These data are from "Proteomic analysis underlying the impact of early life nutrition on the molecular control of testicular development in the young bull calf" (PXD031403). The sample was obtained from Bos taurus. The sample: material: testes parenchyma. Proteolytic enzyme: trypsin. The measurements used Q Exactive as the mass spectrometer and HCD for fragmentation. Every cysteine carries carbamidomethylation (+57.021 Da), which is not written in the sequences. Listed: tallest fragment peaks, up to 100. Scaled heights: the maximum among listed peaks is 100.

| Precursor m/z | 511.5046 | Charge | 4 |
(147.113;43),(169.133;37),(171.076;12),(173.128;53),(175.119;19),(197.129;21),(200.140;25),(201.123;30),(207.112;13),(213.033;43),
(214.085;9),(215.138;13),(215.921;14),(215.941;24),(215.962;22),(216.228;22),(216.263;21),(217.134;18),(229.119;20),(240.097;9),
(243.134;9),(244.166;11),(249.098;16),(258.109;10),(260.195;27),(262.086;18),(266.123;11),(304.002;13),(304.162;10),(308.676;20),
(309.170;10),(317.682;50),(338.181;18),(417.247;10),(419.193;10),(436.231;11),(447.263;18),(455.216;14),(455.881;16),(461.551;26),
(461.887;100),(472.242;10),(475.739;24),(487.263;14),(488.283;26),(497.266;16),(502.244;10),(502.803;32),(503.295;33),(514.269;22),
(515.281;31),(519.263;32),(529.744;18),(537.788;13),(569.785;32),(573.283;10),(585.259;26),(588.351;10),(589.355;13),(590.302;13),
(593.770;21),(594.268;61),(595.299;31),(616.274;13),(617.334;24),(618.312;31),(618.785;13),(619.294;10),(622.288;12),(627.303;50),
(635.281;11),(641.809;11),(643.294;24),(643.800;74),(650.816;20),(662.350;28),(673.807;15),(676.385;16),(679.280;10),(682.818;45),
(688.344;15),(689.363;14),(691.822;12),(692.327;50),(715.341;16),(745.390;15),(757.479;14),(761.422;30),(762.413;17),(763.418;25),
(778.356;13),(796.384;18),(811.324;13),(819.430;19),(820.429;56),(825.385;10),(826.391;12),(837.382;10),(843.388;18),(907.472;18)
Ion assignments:
y1 +K: 147.113
y2 +L: 260.195
y9++: 519.263
y10++ +T: 569.785
y11++ +D: 627.303
b2 +AK: 200.140
b5 +LDS: 515.281
b6 +F: 662.350
y9-CH4SO++: 487.263
y10-CH4SO++: 537.788
y11-CH4SO++: 595.299
y11-NH3++: 618.785
y12-NH3++: 682.818
b5-H2O: 497.266
Plausible peptides: {"AKLDSFQDTGM[Oxidation]DHHALLK": "strong, 90%"}
Modified residues: oxidation on M11; Formula: C88H139N25O29S; Intensity explained: 18%; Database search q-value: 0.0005; From protein: Nucleobindin 2 (NUCB2, F6Q8A8); Residues: 134-151; Protein's organism: Bos taurus